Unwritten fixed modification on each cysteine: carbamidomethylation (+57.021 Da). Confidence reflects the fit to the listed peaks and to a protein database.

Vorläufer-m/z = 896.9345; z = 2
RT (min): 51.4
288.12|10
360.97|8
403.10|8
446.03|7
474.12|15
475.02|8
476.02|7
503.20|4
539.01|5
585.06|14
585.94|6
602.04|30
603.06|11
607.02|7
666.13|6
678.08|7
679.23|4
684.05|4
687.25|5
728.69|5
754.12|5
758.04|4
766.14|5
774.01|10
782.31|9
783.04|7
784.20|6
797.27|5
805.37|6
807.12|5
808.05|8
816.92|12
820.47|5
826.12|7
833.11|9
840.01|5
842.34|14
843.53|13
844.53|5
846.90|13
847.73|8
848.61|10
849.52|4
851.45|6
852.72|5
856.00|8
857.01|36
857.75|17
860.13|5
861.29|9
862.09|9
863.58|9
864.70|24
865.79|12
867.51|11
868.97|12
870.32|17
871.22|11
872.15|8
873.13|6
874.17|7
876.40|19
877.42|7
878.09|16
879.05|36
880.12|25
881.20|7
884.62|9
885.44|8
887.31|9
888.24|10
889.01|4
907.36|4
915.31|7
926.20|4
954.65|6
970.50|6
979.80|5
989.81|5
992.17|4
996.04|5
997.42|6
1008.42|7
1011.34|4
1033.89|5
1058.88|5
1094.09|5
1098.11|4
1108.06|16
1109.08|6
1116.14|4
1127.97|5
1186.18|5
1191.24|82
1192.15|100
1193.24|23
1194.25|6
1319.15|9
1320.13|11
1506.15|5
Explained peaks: y(2) 288.12 | b(3) 360.97 | y(3) 403.10 | a(4) 446.03 | b(4) 474.12 | b(5)-NH3 585.06 | b(5)-NH3+i 585.94 | b(5) 602.04 | b(5)+i 603.06 | y(5) 607.02 | y(6) 678.08 | y(14)(2+) 774.01 | y(7) 807.12 | y(8)-H2O 860.13 | y(8) 878.09 | b(8) 915.31 | b(11) 1186.18 | y(11) 1191.24 | y(12) 1319.15
Putative IDs: {"VM(+15.99)NLQPSEAEAGFDIR": "99%"}
Elemental formula: C76H121N21O27S; Mass error: +4.6 ppm; Intensity explained: 24%; Bonds covered: 10 of 15; Observed mass: 1791.854 Da; Termini: one end was not made by the enzyme; Residues the ladder does not order: V1-M2, P6-E8, G12-F13, I15-R16

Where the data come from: Digestion: trypsin. Fragmentation used: CID. The fragment scans are low resolution (about ±0.5 m/z).